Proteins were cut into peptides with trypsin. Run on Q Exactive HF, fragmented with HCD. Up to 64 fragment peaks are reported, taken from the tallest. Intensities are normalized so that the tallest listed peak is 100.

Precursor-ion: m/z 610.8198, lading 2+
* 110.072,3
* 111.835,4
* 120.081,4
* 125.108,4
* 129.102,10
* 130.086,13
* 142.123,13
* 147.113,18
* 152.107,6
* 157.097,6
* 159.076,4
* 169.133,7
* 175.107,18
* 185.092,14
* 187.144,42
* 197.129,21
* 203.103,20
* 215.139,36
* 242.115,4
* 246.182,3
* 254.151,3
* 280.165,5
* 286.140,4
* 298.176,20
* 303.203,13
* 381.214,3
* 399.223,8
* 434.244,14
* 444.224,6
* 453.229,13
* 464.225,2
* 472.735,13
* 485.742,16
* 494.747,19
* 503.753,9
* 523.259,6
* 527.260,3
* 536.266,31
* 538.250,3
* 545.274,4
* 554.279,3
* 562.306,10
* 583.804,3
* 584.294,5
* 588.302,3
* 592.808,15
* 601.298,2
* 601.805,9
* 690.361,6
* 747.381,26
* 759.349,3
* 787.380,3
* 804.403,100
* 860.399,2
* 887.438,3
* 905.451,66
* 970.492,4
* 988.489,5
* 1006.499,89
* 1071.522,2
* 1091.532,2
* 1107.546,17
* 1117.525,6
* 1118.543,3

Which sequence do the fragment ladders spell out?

Precursor m/z = 610.8198, charge = 2+, neutral mass = 1219.625 Da.

With water plus a proton (19.018) as the starting point, the y ladder from the C-terminus reads:
y1 147.113: +128.095 = K
y2 246.182: +99.069 = V
y3 303.203: +57.021 = G
y4 434.244: +131.041 = M
y5 562.306: +128.062 = Q
y6 690.361: +128.055 = Q
y7 747.381: +57.020 = G
y8 804.403: +57.022 = G
y9 905.451: +101.048 = T
y10 1006.499: +101.048 = T
y11 1107.546: +101.047 = T
Gap from the last y ion to MH+: 113.09 = L/I

It matches LTTTGGQQMGVK, which is 1219.623 Da by calculation. Note that the steps do not separate L from I.

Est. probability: 0.99
Annotated peaks:
129.10	y1-H2O
130.09	y1-NH3
147.11	y1
157.10	internal GV
159.08	internal TG
175.11	internal TT-CO
185.09	internal TT-H2O
187.14	a2
197.13	b2-H2O
203.10	internal TT
215.14	b2
246.18	y2
298.18	b3-H2O
303.20	y3
399.22	b4-H2O
434.24	y4
444.22	y9-H2O^2+
453.23	y9^2+
494.75	y10-H2O^2+
503.75	y10^2+
545.27	y5-NH3
554.28	y11^2+
562.31	y5
690.36	y6
747.38	y7
804.40	y8
887.44	y9-H2O
905.45	y9
988.49	y10-H2O
1006.50	y10
1107.55	y11